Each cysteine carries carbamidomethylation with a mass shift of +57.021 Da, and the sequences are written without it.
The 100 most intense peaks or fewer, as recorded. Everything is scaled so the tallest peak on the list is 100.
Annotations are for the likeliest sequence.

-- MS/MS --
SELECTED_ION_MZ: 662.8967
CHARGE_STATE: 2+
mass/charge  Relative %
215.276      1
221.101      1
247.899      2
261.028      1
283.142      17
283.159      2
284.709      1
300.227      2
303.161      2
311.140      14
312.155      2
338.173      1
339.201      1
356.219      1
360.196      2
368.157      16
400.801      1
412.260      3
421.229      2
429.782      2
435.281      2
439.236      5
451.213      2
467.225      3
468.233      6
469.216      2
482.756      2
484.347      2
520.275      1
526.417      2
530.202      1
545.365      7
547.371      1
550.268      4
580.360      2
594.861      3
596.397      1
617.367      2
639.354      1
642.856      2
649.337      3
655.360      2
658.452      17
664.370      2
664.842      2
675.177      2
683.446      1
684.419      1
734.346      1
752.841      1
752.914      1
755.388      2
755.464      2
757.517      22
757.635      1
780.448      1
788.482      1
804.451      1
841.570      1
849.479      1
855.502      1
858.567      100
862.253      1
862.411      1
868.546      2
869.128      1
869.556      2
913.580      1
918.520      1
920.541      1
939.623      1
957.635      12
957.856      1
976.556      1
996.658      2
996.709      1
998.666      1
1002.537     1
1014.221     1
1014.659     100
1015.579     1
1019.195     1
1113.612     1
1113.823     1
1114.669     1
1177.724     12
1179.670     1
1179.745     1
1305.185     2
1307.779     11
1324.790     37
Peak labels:
* 545.37 = y4+
* 658.45 = y5+ +L
* 757.52 = y6+ +V
* 858.57 = y7+ +T
* 429.78 = y7++
* 957.64 = y8+ +V
* 1014.66 = y9+ +G
* 1177.72 = y10+ +Y
* 311.14 = b2+ +FY
* 368.16 = b3+ +G
* 467.23 = b4+ +V
* 939.62 = y8-H2O+
* 996.66 = y9-H2O+
* 580.36 = y10-H2O++
* 550.27 = b5-H2O+
* 649.34 = b6-H2O+
* 976.56 = b8-H2O+
* 283.14 = a2+
* 439.24 = a4+
* 1324.79 = prec+
Proposed sequence: FYGVTVLK(+86.04)ALK [80%]; or FYGVTVLKALK(+86.04) [5%]
Too few site-determining ions to place the modification firmly.
Protein: Prolyl 3-hydroxylase 1 (P3h1, Q3V1T4) | Location: 516-526 | Protein's organism: Mus musculus | Measured neutral mass: 1323.779 Da

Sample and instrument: The analysed material came from Mus musculus. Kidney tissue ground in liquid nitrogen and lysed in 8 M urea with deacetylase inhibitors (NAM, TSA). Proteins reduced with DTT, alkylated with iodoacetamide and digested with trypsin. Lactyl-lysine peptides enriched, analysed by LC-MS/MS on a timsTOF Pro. Conditions of this sample: material: kidney. The digesting enzyme was trypsin. Measurements were performed with timsTOF Pro as the instrument. These are deconvoluted peaks, so an ion of higher charge, the precursor included, can appear at its 1+ m/z.